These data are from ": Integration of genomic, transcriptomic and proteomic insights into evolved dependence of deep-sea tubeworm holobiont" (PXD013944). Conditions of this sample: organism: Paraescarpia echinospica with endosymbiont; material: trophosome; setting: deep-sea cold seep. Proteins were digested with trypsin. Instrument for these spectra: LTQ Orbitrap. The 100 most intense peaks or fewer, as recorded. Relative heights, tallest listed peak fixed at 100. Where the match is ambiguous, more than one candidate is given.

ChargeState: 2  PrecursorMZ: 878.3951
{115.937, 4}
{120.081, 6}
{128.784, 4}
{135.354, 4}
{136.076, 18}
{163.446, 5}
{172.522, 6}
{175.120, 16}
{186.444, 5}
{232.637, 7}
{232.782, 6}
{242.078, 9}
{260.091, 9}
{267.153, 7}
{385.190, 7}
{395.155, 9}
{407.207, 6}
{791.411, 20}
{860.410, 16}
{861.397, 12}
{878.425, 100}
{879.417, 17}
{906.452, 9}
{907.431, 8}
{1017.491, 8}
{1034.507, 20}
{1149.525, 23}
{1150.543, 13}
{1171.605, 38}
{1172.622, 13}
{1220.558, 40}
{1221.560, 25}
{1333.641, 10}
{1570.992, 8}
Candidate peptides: {"GSDYLADQDAAEIMTR": "99%"}
Precursor mass error: -1.4 ppm
Share of listed intensity explained: 40%
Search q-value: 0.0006
Neutral mass: 1754.776 Da
Stretches of unproven order: G1-D3, A10-I13, M14-T15
Fragment ions:
immonium Y 136.076
y1 175.120
b3-H2O 242.078
b3 260.091
y3 407.207
y7 791.411
y8 906.452
y9 1034.507
y10 1149.525
y11 1220.558
y11 M+1 1221.560
y12 1333.641